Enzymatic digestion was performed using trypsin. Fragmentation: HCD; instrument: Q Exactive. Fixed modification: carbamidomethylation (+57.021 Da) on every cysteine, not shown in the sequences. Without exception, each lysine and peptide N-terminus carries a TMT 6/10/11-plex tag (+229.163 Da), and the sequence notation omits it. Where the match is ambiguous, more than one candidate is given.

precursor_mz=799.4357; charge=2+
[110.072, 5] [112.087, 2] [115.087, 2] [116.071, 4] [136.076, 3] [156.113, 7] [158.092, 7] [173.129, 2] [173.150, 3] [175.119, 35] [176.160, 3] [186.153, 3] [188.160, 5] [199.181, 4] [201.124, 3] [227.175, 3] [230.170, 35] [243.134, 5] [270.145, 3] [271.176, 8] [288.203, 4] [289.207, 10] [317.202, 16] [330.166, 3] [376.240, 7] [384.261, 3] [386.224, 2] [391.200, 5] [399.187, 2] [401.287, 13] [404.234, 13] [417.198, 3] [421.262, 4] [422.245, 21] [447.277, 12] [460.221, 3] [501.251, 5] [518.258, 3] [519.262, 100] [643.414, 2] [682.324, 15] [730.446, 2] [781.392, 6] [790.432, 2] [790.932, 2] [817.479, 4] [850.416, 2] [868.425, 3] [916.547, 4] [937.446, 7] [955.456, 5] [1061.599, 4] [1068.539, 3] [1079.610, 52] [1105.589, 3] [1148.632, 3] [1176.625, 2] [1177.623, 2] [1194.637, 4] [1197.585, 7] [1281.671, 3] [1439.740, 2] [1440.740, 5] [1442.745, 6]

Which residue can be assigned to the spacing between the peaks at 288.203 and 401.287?
Taking the difference yields 113.084, in agreement with leucine or isoleucine (L/I), residue mass 113.084.

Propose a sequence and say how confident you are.
SSN[+0.9840]YVSSLEILR (confident, 99%)

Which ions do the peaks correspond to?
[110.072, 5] [none] [112.087, 2] [R-NH3 immonium] [115.087, 2] [none] [116.071, 4] [none] [136.076, 3] [Y immonium] [156.113, 7] [none] [158.092, 7] [y1-NH3] [173.129, 2] [internal-SL-CO] [173.150, 3] [none] [175.119, 35] [y1] [176.160, 3] [none] [186.153, 3] [none] [188.160, 5] [none] [199.181, 4] [internal-IL-CO] [201.124, 3] [internal-SL] [227.175, 3] [internal-IL] [230.170, 35] [intact tag] [243.134, 5] [internal-LE] [270.145, 3] [none] [271.176, 8] [y2-NH3] [288.203, 4] [y2] [289.207, 10] [a1] [317.202, 16] [b1] [330.166, 3] [internal-SLE] [376.240, 7] [a2] [384.261, 3] [y3-NH3] [386.224, 2] [b2-H2O] [391.200, 5] [none] [399.187, 2] [none] [401.287, 13] [y3] [404.234, 13] [b2] [417.198, 3] [internal-SSLE] [421.262, 4] [none] [422.245, 21] [none] [447.277, 12] [none] [460.221, 3] [none] [501.251, 5] [b3-H2O] [518.258, 3] [none] [519.262, 100] [b3] [643.414, 2] [y5] [682.324, 15] [b4] [730.446, 2] [y6] [781.392, 6] [b5] [790.432, 2] [precursor-H2O^2] [790.932, 2] [precursor-H2O^2 isotope] [817.479, 4] [y7] [850.416, 2] [b6-H2O] [868.425, 3] [b6] [916.547, 4] [y8] [937.446, 7] [b7-H2O] [955.456, 5] [b7] [1061.599, 4] [y9-H2O] [1068.539, 3] [b8] [1079.610, 52] [y9] [1105.589, 3] [none] [1148.632, 3] [none] [1176.625, 2] [y10-H2O] [1177.623, 2] [y10-H2O isotope] [1194.637, 4] [y10] [1197.585, 7] [b9] [1281.671, 3] [y11] [1439.740, 2] [none] [1440.740, 5] [none] [1442.745, 6] [none]